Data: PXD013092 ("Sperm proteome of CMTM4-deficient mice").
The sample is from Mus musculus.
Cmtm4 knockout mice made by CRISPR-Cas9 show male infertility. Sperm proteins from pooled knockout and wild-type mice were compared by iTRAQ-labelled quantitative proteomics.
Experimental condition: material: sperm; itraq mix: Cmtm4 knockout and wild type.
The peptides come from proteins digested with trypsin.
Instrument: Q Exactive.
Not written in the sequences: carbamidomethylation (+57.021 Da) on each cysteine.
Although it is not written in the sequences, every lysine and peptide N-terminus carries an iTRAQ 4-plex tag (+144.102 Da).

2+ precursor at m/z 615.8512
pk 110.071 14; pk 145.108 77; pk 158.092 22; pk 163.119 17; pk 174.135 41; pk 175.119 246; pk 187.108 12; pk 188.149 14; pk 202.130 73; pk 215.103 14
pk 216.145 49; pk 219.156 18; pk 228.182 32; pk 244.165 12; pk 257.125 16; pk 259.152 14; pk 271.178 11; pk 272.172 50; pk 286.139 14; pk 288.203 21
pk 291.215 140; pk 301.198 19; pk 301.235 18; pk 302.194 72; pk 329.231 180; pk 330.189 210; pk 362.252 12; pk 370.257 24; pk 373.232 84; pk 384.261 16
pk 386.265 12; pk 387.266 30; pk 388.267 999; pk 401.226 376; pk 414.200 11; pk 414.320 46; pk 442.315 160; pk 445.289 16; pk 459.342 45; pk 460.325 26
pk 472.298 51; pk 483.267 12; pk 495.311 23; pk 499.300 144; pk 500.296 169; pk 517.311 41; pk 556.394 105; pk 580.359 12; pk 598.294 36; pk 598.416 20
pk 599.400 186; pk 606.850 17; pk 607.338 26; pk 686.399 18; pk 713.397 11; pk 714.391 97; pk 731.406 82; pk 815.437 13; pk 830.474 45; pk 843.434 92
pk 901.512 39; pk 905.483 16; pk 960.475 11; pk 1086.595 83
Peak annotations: 145.108 whole tag, 174.135 a1, 187.108 internal VD-CO, 202.130 b1, 215.103 internal VD, 286.139 internal AVD, 291.215 y1, 302.194 a2, 330.189 b2, 370.257 y2-H2O, 373.232 a3, 388.267 y2, 401.226 b3, 414.200 internal QAVD, 472.298 a4, 483.267 b4-NH3, 499.300 y3-H2O, 500.296 b4, 517.311 y3, 598.294 b5-NH3, 606.850 precursor-H2O^2, 607.338 precursor-NH3^2, 686.399 a6, 713.397 y5-H2O, 714.391 b6, 731.406 y5, 815.437 a7, 830.474 y6, 843.434 b7, 901.512 y7
Best candidate: GQAVDVEPK, 99%
Modified residues: only the fixed ones
Theoretical neutral mass: 1229.6859 Da
Precursor mass error: +1.6 ppm
Share of listed intensity explained: 66%
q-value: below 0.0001
Protein match: Hexokinase-1 (Hk1, P17710)
Position in protein: 60-68
Neutral mass: 1229.688 Da
Order taken from the database: D5-V6